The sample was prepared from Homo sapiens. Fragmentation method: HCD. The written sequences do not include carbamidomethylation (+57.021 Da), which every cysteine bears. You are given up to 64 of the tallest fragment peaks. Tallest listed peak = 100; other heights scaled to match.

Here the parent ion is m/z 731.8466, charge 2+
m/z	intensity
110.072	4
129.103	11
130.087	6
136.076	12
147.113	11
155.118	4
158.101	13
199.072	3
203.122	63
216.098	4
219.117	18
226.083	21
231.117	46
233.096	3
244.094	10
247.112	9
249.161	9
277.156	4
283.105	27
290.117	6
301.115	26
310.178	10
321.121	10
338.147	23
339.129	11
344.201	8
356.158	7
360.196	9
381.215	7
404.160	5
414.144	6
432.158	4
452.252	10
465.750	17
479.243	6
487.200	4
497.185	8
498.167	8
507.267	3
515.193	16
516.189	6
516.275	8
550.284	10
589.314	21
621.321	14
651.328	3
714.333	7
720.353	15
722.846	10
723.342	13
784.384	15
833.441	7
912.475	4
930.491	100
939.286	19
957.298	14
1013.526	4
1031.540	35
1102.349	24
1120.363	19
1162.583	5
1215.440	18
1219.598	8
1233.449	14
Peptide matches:
1. ENGMTPLMHAAYK: 99%
Molecular formula: C63H99N17O19S2; Monoisotopic mass: 1461.6745 Da; Precursor error: +2.9 ppm; Share of listed intensity explained: 54%; From protein: Ankyrin repeat and MYND domain-containing protein 2 (ANKMY2, Q8IV38); Observed mass: 1461.679 Da
Peaks accounted for: y1 (147.113), y2 (310.178), y3 (381.215), y4 (452.252), y5 (589.314), y6 (720.353), y7 (833.441), y8 (930.491), y8^2 (465.750), y9 (1031.540), y9^2 (516.275), y10 (1162.583), y11 (1219.598), b2 (244.094), b3 (301.115), b4 (432.158), y1-H2O (129.103), y1-NH3 (130.087), y9-H2O (1013.526), y9-H2O^2 (507.267), b2-H2O (226.083), b3-H2O (283.105), b4-H2O (414.144), b5-H2O (515.193), a2 (216.098), a4 (404.160), precursor-H2O^2 (722.846), int. MT (233.096), int. GMT (290.117), int. PLMH (479.243), int. PLMHA (550.284), int. PLMHAA (621.321), H immonium (110.072), Y immonium (136.076), precursor-H2O^2 13C (723.342)